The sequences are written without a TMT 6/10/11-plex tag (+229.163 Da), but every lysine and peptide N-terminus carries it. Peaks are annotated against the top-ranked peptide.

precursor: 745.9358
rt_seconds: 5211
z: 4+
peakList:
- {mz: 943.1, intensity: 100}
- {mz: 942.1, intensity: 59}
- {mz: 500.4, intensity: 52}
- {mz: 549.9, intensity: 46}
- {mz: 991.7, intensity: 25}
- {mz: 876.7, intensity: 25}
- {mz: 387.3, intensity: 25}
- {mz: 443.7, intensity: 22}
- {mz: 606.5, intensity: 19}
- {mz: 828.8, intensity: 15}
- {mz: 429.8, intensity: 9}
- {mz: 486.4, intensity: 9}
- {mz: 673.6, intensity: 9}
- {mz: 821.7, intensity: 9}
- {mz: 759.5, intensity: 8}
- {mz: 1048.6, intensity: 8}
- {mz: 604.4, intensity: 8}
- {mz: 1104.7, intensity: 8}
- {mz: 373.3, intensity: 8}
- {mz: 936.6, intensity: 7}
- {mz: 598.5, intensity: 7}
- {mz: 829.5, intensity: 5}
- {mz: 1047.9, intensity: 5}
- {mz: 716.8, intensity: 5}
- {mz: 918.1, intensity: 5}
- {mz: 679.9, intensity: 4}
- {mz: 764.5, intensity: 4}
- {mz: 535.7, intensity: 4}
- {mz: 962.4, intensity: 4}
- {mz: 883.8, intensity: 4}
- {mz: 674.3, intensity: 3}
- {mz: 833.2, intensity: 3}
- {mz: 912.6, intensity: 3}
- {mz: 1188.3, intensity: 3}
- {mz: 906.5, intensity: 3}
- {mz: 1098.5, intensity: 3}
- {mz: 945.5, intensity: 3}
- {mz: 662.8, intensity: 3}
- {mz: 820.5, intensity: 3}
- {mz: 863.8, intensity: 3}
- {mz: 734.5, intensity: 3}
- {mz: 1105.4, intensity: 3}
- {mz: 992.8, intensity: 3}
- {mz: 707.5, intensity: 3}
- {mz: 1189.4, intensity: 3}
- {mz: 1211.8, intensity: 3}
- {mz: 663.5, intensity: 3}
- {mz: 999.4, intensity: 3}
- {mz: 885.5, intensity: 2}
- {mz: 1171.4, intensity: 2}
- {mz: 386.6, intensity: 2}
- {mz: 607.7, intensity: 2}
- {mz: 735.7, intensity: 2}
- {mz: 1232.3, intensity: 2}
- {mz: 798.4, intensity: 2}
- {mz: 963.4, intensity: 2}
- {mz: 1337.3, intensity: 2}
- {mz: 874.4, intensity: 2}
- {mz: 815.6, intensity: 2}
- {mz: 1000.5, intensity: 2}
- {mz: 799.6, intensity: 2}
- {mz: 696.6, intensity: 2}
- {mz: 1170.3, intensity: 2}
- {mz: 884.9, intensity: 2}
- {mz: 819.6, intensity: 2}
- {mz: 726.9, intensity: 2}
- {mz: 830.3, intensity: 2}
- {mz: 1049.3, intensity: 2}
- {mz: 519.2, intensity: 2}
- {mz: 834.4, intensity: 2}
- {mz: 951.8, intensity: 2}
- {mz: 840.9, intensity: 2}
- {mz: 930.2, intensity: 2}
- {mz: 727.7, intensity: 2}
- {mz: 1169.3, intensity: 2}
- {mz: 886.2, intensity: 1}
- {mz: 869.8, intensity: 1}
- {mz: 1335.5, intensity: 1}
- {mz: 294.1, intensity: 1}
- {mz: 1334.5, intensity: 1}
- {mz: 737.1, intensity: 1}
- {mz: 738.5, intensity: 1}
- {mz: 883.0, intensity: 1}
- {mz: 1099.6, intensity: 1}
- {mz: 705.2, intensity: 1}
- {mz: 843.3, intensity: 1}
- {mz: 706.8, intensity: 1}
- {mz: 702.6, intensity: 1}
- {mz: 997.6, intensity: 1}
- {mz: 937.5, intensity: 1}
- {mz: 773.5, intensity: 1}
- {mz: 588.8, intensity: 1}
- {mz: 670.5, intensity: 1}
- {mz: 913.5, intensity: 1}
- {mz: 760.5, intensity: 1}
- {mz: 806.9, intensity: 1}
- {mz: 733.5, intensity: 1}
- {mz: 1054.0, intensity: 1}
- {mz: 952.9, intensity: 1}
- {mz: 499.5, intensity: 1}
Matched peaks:
  962.4 y7
  764.5 y10++
  828.8 y11++
  885.5 y12++
  942.1 y13++
  991.7 y14++
  1048.6 y15++
  1104.7 y16++
  387.3 b3++
  443.7 b4++
  500.4 b5++
  549.9 b6++
  1211.8 b7
  606.5 b7++
  604.4 b10+++
  759.5 b14+++
  821.7 b15+++
  876.7 y12-H2O++
  963.4 y7 M+1
Best candidate: KGEILVIIEKPE[-18.0106]EQWWSAR [medium, 65%] / KGEILVIIE[-18.0106]KPEEQWWSAR [very low, 20%] / KGEILVIIEKPEE[-18.0106]QWWSAR [very low, 5%]
These differ only in where the modification sits.
From protein: Crk-like protein (CRKL, P46109)
Location: 146-164

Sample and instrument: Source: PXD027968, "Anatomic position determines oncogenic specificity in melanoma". Derived from Homo sapiens. Recorded for this sample: strain: WM3918; material: melanoma cells; genotype: CRKL overexpression; extract: anti-V5 immunoprecipitation; multiplexed groups: V5-tagged CRKL bait (6 replicates) and untagged CRKL control (5 replicates). Digestion of the proteins employed trypsin. For these measurements the instrument was Orbitrap Fusion Lumos and fragmentation was done by CID. MS2 resolution: low (0.5 m/z tolerance).